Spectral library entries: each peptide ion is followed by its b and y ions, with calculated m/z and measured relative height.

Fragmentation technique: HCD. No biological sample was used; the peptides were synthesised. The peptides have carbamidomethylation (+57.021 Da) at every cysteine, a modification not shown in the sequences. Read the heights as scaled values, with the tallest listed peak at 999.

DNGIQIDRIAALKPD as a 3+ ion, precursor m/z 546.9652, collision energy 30
134.04 111 [y1]
230.08 256 [b2]
231.10 999 [y2]
287.10 324 [b3]
359.19 161 [y3]
400.18 38 [b4]
442.27 33 [y8 2+]
472.28 41 [y4]
499.79 139 [y9 2+]
513.27 33 [b9 2+]
543.31 55 [y5]
556.33 348 [y10 2+]
614.35 66 [y6]
620.36 679 [y11 2+]
676.90 107 [y12 2+]
705.41 241 [y13 2+]
883.54 24 [y8]

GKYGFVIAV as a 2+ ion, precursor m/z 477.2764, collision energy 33
118.09 893 [y1]
186.12 239 [b2]
189.12 999 [y2]
302.21 33 [y3]
326.68 28 [b6 2+]
349.19 75 [b3]
406.21 52 [b4]
553.28 234 [b5]
652.35 915 [b6]
765.43 392 [b7]
836.47 101 [b8]

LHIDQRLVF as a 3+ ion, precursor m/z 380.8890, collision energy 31
166.09 999 [y1]
251.15 985 [b2]
364.23 152 [b3]
382.21 839 [b6 2+]
438.76 104 [b7 2+]
479.26 95 [b4]
514.29 85 [y8 2+]
763.42 70 [b6]

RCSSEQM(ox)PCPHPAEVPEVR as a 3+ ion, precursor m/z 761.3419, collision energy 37
159.07 21 [b2 2+]
175.12 179 [y1]
274.19 282 [y2]
374.66 29 [b6 2+]
404.17 24 [b3]
448.17 106 [b7 2+]
448.75 40 [y8 2+]
491.20 33 [b4]
500.28 137 [y4]
576.72 29 [b9 2+]
599.35 112 [y5]
620.25 104 [b5]
693.77 65 [b11 2+]
728.39 61 [y6]
748.30 193 [b6]
799.43 99 [y7]
842.34 50 [b14 2+]
895.34 152 [b7]
896.48 999 [y8]
1033.54 79 [y9]
1130.60 183 [y10]
1152.42 53 [b9]
1290.63 39 [y11]

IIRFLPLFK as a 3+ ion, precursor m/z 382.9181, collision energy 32
147.11 471 [y1]
192.14 34 [b3 2+]
227.18 52 [b2]
252.66 234 [y4 2+]
265.68 36 [b4 2+]
294.18 999 [y2]
370.74 13 [b6 2+]
383.28 640 [b3]
407.27 265 [y3]
460.79 35 [y7 2+]
504.32 406 [y4]
517.33 118 [y8 2+]
530.34 655 [b4]
643.43 218 [b5]
740.48 232 [b6]
853.57 10 [b7]

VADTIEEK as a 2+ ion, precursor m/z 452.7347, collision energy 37
147.11 752 [y1]
171.11 648 [b2]
276.16 706 [y2]
286.14 80 [b3]
387.19 999 [b4]
405.20 421 [y3]
518.28 189 [y4]
619.33 336 [y5]
734.36 667 [y6]
805.39 672 [y7]

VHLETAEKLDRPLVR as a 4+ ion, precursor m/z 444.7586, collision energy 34
175.12 435 [y1]
237.13 587 [b2]
240.13 174 [b4 2+]
242.67 42 [y4 2+]
274.19 63 [y2]
320.72 418 [y5 2+]
326.18 16 [b6 2+]
332.88 39 [y8 3+]
350.22 152 [b3]
378.23 217 [y6 2+]
387.27 23 [y3]
399.58 55 [y10 3+]
433.26 121 [y11 3+]
434.77 999 [y7 2+]
476.27 27 [y12 3+]
479.26 111 [b4]
484.32 318 [y4]
498.82 821 [y8 2+]
511.29 15 [b9 2+]
513.97 146 [y13 3+]
559.65 239 [y14 3+]
563.34 587 [y9 2+]
580.31 84 [b5]
598.86 387 [y10 2+]
640.43 124 [y5]
649.38 890 [y11 2+]
651.35 63 [b6]
713.90 574 [y12 2+]
770.45 150 [y13 2+]
780.39 21 [b7]

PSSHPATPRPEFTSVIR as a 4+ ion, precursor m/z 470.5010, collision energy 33
175.12 245 [y1]
185.09 80 [b2]
205.10 86 [b4 2+]
253.62 67 [b5 2+]
272.12 37 [b3]
288.20 83 [y2]
289.14 115 [b6 2+]
311.16 21 [b9 3+]
339.66 23 [b7 2+]
386.53 29 [b11 3+]
387.27 75 [y3]
409.18 362 [b4]
466.24 101 [b9 2+]
474.30 184 [y4]
490.94 439 [y13 3+]
536.63 149 [y14 3+]
565.64 28 [y15 3+]
575.35 81 [y5]
579.29 71 [b11 2+]
594.65 315 [y16 3+]
601.34 482 [y10 2+]
651.86 536 [y11 2+]
687.38 489 [y12 2+]
722.42 46 [y6]
735.91 999 [y13 2+]
746.86 28 [b14 2+]
948.51 59 [y8]

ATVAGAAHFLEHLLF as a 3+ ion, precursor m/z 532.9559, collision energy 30
166.09 195 [y1]
173.09 674 [b2]
272.16 109 [b3]
279.17 350 [y2]
343.20 50 [b4]
528.29 142 [y8 2+]
529.31 82 [y4]
599.32 32 [y10 2+]
603.31 68 [b12 2+]
627.84 479 [y11 2+]
658.36 42 [y5]
663.35 999 [y12 2+]
712.89 550 [y13 2+]
763.41 70 [y14 2+]
771.44 60 [y6]
918.51 73 [y7]
1055.57 79 [y8]
1126.60 46 [y9]
1254.66 39 [y11]

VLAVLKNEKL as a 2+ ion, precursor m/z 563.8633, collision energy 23
132.10 270 [y1]
213.16 772 [b2]
260.20 121 [y2]
284.20 492 [b3]
383.27 305 [b4]
389.24 37 [y3]
422.27 66 [y7 2+]
457.79 999 [y8 2+]
496.35 133 [b5]
498.32 270 [b9 2+]
503.28 112 [y4]
514.33 469 [y9 2+]
631.38 266 [y5]
744.46 559 [y6]
843.53 387 [y7]
867.53 193 [b8]
914.57 995 [y8]
1027.65 56 [y9]

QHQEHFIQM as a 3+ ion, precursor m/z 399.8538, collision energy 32
150.06 999 [y1]
266.12 219 [b2]
330.65 317 [b5 2+]
394.18 100 [b3]
404.18 280 [b6 2+]
460.72 104 [b7 2+]
523.23 101 [b4]
660.28 443 [b5]
807.35 130 [b6]

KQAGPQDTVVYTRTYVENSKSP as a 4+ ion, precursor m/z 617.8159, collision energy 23
116.07 177 [y1]
203.10 52 [y2]
305.67 42 [b6 2+]
328.20 38 [b3]
363.18 35 [b7 2+]
385.22 28 [b4]
413.71 302 [b8 2+]
463.24 164 [b9 2+]
512.77 89 [b10 2+]
515.26 96 [y13 3+]
532.27 41 [y5]
581.97 55 [y15 3+]
590.80 48 [y10 2+]
603.32 40 [b16 3+]
610.33 35 [b6]
641.33 121 [y11 2+]
661.32 63 [y6]
714.36 32 [y19 3+]
722.86 528 [y12 2+]
725.36 69 [b7]
772.39 999 [y13 2+]
773.40 249 [b14 2+]
785.06 96 [b21 3+]
821.93 246 [y14 2+]
826.41 183 [b8]
854.94 51 [b15 2+]
872.45 67 [y15 2+]
925.47 138 [b9]
929.96 45 [y16 2+]

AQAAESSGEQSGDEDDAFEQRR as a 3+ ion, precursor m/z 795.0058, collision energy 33
175.12 98 [y1]
200.10 819 [b2]
230.14 27 [y3 2+]
271.14 480 [b3]
342.18 77 [b4]
403.72 106 [y6 2+]
459.28 79 [y3]
461.23 69 [y7 2+]
518.74 21 [y8 2+]
583.27 160 [y9 2+]
669.29 65 [y11 2+]
712.81 117 [y12 2+]
776.83 125 [y13 2+]
806.43 215 [y6]
841.36 60 [y14 2+]
869.87 284 [y15 2+]
913.38 330 [y16 2+]
921.45 117 [y7]
956.90 775 [y17 2+]
1021.42 457 [y18 2+]
1056.94 549 [y19 2+]
1092.46 999 [y20 2+]
1165.52 66 [y9]

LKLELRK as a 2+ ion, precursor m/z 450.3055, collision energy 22
147.11 61 [y1]
242.19 580 [b2]
303.21 23 [y2]
329.72 47 [y5 2+]
355.27 89 [b3]
377.25 56 [b6 2+]
393.76 564 [y6 2+]
416.30 132 [y3]
484.31 45 [b4]
545.34 206 [y4]
597.40 5 [b5]
658.42 999 [y5]
753.50 38 [b6]
786.52 23 [y6]